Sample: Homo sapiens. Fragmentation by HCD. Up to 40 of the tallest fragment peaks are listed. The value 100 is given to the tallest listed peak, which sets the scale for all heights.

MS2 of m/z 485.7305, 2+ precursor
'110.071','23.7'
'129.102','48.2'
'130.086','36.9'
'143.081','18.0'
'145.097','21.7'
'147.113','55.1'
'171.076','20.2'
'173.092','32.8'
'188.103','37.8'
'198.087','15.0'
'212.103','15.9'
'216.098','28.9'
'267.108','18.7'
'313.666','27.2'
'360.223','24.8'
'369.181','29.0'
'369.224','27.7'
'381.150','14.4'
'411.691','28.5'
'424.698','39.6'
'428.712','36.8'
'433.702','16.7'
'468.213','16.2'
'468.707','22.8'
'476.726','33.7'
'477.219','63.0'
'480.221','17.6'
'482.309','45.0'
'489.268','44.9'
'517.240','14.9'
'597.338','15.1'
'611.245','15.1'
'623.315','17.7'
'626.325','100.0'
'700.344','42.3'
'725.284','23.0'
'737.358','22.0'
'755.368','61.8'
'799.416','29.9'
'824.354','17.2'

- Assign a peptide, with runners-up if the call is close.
  NTQ(+0.98)HENVK (0.99)

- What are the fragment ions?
  110.07 -> imm. H, 129.10 -> y1-H2O, 130.09 -> y1-NH3, 147.11 -> y1, 188.10 -> a2, 198.09 -> b2-H2O, 216.10 -> b2, 267.11 -> internal-Q(+0.98)H, 313.67 -> y5²⁺, 360.22 -> y3, 369.18 -> y6-H2O²⁺, 381.15 -> internal-HEN, 428.71 -> y7²⁺, 476.73 -> prec-H2O²⁺, 477.22 -> prec-NH3²⁺, 480.22 -> internal-HENV, 489.27 -> y4, 611.25 -> b5, 626.33 -> y5, 725.28 -> b6, 737.36 -> y6-H2O, 755.37 -> y6, 824.35 -> b7

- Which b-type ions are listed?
  b2, b5, b6 and b7.

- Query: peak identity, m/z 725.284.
  m/z 725.284, ion b6, the first 6 residues (NTQHEN), charge 1+.

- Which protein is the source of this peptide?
  Glycerol-3-phosphate dehydrogenase [NAD(+)], cytoplasmic (GPD1, P21695), residues 55 to 62.